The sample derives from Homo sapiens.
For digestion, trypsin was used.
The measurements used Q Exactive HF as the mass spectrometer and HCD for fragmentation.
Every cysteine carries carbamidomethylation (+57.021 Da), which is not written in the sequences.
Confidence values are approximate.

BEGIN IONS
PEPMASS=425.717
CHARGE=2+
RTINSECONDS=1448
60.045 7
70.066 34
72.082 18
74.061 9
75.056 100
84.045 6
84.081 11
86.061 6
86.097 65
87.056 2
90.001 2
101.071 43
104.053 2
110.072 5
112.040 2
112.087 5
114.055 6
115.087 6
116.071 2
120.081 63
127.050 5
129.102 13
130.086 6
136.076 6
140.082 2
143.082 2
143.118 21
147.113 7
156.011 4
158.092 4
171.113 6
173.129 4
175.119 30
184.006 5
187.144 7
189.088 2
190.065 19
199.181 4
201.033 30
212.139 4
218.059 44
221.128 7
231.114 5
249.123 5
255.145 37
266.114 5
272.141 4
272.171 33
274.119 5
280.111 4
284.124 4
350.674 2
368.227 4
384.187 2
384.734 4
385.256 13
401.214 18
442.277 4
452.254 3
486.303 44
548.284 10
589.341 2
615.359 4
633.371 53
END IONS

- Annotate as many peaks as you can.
  y1 175.119, y2 272.171, y3 385.256, y4 486.303, y5 633.371, b2 218.059, y1-NH3 158.092, y2-NH3 255.145, y3-NH3 368.227, y5-H2O 615.359, a2 190.065, internal FT-CO 221.128, internal FT-H2O 231.114, internal FT 249.123, Imm-P 70.066, Imm-T 74.061, Imm-L/I 86.097, Imm-R-NH3 112.087, Imm-F 120.081

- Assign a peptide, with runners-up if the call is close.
  GCFTLPR
Assignment confidence: 99%
Competing matches: none

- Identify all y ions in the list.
  y1, y2, y3, y4 and y5.